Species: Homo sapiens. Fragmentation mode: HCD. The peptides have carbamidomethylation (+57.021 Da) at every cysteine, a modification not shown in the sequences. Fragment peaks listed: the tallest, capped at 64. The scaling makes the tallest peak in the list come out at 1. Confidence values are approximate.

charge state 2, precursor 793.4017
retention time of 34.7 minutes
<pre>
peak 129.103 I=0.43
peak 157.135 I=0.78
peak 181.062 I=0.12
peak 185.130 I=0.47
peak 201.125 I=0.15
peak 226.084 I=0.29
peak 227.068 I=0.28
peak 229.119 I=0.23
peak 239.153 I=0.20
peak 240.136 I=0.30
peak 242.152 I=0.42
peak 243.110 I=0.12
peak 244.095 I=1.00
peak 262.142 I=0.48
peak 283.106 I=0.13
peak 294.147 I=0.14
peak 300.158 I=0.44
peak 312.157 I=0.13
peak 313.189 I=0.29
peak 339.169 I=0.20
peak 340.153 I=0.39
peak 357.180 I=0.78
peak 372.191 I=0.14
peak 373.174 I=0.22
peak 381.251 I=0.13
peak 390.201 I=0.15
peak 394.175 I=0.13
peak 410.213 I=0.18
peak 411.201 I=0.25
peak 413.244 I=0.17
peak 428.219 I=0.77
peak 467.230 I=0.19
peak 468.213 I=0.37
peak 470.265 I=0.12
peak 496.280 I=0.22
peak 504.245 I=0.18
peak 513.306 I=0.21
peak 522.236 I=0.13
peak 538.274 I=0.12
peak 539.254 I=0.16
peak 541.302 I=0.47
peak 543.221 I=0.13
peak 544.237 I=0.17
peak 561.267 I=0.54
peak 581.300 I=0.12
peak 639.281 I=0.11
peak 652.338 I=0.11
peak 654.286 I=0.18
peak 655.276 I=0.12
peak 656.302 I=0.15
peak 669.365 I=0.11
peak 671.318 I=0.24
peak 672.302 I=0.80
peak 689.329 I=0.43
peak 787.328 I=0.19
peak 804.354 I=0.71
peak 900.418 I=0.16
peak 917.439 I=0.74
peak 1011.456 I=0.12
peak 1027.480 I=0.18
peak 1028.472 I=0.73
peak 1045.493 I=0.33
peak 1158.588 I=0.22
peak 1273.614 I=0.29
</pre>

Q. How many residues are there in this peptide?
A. 14 residues long.

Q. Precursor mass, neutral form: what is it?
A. 1584.789 Da = 2 × (m/z − 1.00728).

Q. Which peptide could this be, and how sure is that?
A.
* ALQDLQLDQGNQKD 99%

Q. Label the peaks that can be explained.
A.
- a2, 157.135
- b2, 185.130
- DL-CO internal, 201.125
- DL internal, 229.119
- LQ internal, 242.152
- NQ internal, 243.110
- QD internal, 244.095
- y2, 262.142
- b3, 313.189
- LQD internal, 357.180
- y3-H2O, 372.191
- y3-NH3, 373.174
- y3, 390.201
- b4, 428.219
- LQDL internal, 470.265
- y4, 504.245
- a5, 513.306
- b5, 541.302
- y5-NH3, 544.237
- y5, 561.267
- b6-NH3, 652.338
- b6, 669.365
- y6-H2O, 671.318
- y6-NH3, 672.302
- y6, 689.329
- y7-NH3, 787.328
- y7, 804.354
- y8-NH3, 900.418
- y8, 917.439
- y9-H2O, 1027.480
- y9-NH3, 1028.472
- y9, 1045.493
- y10, 1158.588
- y11, 1273.614

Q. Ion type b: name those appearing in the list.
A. b2, b3, b4, b5 and b6.

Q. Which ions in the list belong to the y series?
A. y2, y3, y4, y5, y6, y7, y8, y9, y10 and y11.